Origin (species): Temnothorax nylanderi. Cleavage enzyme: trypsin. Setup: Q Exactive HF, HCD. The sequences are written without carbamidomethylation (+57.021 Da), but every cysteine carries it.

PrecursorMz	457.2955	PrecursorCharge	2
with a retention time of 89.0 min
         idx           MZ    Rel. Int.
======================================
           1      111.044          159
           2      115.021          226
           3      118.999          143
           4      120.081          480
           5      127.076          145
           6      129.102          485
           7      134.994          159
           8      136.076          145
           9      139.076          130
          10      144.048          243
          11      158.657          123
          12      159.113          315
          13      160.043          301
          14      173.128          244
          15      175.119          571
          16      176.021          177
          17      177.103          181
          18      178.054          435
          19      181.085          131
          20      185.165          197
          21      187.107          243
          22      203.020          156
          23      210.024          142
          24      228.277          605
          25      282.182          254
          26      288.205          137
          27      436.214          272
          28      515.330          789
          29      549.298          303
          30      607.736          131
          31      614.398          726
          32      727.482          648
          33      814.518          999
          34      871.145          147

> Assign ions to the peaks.
175.119 is y1 +R | 288.205 is y2 +I | 515.330 is y4 +NL | 614.398 is y5 +V | 727.482 is y6 +L | 814.518 is y7 +S | 187.107 is b2 +VS | 282.182 is b3-H2O | 159.113 is a2

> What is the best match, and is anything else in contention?
VSLVNLIR
Conf.: near certain, 99%